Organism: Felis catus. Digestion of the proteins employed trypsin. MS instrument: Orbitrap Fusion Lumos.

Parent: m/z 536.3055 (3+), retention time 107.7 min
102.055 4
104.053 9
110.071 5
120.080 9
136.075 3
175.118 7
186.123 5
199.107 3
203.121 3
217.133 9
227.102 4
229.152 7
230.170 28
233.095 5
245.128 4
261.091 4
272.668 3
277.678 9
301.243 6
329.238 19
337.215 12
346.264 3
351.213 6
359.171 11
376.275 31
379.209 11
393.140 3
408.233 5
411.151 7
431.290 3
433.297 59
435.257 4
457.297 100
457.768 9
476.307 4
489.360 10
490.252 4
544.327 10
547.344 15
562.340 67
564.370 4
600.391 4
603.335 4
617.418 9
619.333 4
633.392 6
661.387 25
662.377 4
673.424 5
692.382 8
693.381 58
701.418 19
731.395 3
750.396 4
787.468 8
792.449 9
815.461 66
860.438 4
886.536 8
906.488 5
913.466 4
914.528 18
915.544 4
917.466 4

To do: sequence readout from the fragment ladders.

Precursor m/z 536.3055, charge 3+, neutral mass 1605.895 Da.

y ladder as read from the C-terminus, with water plus a proton (19.018) as the base:
y1 376.275: +357.257 = K(+229.16)
y2 433.297: +57.022 = G
y3 562.340: +129.043 = E
y4 693.381: +131.041 = M
y5 792.449: +99.068 = V
y6 906.488: +114.039 = N
Difference between MH+ and the last y ion: 700.41 = a gap, not read here

Beginning at a proton (1.007), read the b ions from the N-terminus:
b1 329.238: +328.231 = V with the terminal +229.16
b2 457.297: +128.059 = Q
b4 701.418: +244.121 = a gap that could be F + P, or L/I + M
b5 815.461: +114.043 = N
b6 914.528: +99.067 = V

These singly charged ions give only part of the sequence: (tmt)-VQ[244.121 Da]NVMEGK(tmt).

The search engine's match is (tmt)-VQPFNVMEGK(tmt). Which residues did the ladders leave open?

Gap 244.121 -> PF (244.121)
The peptide's calculated mass is 1605.895 Da.

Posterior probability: 99%
Annotated peaks:
ion	m/z
imm E	102.06
imm M	104.05
imm F	120.08
internal PF-CO	217.13
cleaved tag	230.17
internal ME-CO	233.10
internal PF	245.13
internal ME	261.09
y3-H2O++	272.67
a1	301.24
b1	329.24
internal PFN	359.17
y1	376.28
y2	433.30
b2	457.30
y3-H2O	544.33
y3	562.34
a4	673.42
y4	693.38
b4	701.42
a5	787.47
y5	792.45
b5	815.46
a6	886.54
y6	906.49
b6	914.53
Looks chimeric with: (tmt)-MELQEMQLK(tmt), 3+, precursor 536.64. Ions: y2 489.36, b2 490.25, b3 603.34, y3 617.42, b4 731.40, b5 860.44